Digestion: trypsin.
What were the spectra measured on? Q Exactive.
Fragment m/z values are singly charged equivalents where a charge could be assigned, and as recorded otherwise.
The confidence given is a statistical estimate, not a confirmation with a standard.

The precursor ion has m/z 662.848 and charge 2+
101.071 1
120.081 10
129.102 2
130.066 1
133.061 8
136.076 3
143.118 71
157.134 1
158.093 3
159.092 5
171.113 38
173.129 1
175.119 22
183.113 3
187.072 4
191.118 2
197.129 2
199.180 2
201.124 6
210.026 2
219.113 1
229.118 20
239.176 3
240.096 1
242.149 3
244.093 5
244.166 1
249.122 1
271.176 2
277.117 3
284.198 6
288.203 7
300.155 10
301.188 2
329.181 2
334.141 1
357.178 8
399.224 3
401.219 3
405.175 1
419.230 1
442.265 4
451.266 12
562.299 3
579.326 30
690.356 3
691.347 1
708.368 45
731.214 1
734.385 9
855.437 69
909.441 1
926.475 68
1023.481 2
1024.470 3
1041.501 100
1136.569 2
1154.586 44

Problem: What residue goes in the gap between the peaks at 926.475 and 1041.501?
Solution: Subtraction gives 115.026, which matches the residue mass of aspartate (D) (115.027).

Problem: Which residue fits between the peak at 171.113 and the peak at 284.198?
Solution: Peak-to-peak difference 113.085; matches leucine or isoleucine (L/I), residue mass 113.084.

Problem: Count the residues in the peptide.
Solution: The peptide has 11 residues.

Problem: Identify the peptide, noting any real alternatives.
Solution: {"GILDAFEQYLR": "99%"}

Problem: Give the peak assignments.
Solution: 1041.50 y8; 143.12 a2; 855.44 y6; 926.48 y7; 708.37 y5; 1154.59 y9; 171.11 b2; 579.33 y4; 175.12 y1; 229.12 internal LD; 451.27 y3; 300.16 internal LDA; 120.08 immonium F; 288.20 y2; 201.12 internal LD-CO; 284.20 b3; 187.07 internal DA; 1024.47 y8-NH3; 136.08 immonium Y; 399.22 b4; 158.09 y1-NH3; 562.30 y4-NH3; 690.36 y5-H2O; 277.12 internal FE; 1136.57 y9-H2O; 191.12 internal AF-CO; 271.18 y2-NH3; 219.11 internal AF; 405.18 internal FEQ; 101.07 immonium Q; 334.14 internal DAF; 249.12 internal FE-CO; 909.44 y7-NH3; 691.35 y5-NH3

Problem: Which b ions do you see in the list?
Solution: b2, b3 and b4.

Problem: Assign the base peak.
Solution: It is y8 at m/z 1041.501: the last 8 residues (DAFEQYLR), charge 1+.